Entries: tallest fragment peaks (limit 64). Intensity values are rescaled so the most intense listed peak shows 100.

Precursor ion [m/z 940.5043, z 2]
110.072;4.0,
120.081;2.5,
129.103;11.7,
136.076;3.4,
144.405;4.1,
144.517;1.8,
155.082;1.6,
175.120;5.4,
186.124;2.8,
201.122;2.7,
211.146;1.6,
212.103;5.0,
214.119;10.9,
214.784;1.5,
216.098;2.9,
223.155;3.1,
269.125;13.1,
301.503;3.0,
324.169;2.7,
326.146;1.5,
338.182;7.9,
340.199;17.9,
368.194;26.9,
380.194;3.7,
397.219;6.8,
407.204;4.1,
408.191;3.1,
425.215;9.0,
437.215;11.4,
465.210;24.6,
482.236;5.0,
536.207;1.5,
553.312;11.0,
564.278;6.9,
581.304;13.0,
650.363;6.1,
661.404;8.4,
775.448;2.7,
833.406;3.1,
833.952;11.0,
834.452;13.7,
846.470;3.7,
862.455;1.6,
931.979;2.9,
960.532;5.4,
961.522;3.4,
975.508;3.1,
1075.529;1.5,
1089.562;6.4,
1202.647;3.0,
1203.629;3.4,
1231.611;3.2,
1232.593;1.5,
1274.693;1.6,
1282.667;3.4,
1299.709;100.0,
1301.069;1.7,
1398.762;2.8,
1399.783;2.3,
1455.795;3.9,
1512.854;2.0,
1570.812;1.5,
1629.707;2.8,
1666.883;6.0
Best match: [Carbamidomethyl]-VGPGGGVPLENANPLIYR, probability 0.75
Interpreted peaks:
m/z 175.12: y1
m/z 338.18: y2
m/z 661.40: y5
m/z 775.45: y6
m/z 846.47: y7
m/z 960.53: y8
m/z 1089.56: y9
m/z 1202.65: y10
m/z 1299.71: y11
m/z 650.36: y11++
m/z 1398.76: y12
m/z 1455.80: y13
m/z 1666.88: y16
m/z 833.95: y16++
m/z 862.46: y17++
m/z 214.12: b2
m/z 368.19: b4
m/z 425.22: b5
m/z 482.24: b6
m/z 581.30: b7
m/z 1282.67: y11-NH3
m/z 407.20: b5-H2O
m/z 129.10: a1
m/z 186.12: a2
m/z 340.20: a4
m/z 397.22: a5
m/z 553.31: a7
m/z 931.98: precursor-NH3++
m/z 155.08: internal GP
m/z 211.15: internal PL
m/z 212.10: internal NP
m/z 269.13: internal GPGG
m/z 136.08: immonium Y
m/z 834.45: y16++ 13C

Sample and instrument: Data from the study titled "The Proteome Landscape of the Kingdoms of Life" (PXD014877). Proteolysis: trypsin. Acquired on Q Exactive with HCD.